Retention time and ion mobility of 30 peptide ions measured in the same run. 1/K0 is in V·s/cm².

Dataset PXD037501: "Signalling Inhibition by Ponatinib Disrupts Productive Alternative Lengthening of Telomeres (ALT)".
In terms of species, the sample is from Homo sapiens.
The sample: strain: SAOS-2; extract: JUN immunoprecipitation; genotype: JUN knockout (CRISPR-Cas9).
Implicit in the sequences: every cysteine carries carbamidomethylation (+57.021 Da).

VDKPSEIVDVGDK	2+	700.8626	27.7	0.914
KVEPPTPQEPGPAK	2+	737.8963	19.1	0.928
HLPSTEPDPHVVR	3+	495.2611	20.2	0.783
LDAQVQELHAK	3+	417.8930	20.9	0.724
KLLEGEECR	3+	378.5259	12.6	0.671
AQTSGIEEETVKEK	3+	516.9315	14.8	0.791
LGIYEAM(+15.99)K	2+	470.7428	24.1	0.760
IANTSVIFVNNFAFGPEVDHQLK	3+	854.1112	77.8	0.941
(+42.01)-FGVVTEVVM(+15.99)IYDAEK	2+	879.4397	90.9	1.108
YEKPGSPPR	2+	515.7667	10.1	0.796
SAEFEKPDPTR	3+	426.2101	15.9	0.720
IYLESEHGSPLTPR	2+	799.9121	33.9	1.000
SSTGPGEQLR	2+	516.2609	12.7	0.788
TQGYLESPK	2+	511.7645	18.0	0.798
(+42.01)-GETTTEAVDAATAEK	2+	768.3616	27.6	1.005
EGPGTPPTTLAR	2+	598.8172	24.6	0.823
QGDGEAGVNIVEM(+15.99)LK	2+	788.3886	53.2	0.976
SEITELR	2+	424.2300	21.1	0.755
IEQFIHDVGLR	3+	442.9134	45.3	0.757
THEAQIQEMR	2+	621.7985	12.8	0.841
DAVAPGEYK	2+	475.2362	16.8	0.762
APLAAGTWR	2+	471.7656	27.7	0.785
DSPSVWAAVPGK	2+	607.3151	47.4	0.847
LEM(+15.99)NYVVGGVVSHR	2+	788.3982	31.2	1.020
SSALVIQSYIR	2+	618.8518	55.1	0.882
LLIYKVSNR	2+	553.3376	25.9	0.868
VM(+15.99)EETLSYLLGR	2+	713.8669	65.2	0.937
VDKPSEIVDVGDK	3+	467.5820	27.7	0.767
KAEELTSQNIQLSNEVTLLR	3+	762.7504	63.3	0.870
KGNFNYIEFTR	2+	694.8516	39.3	0.939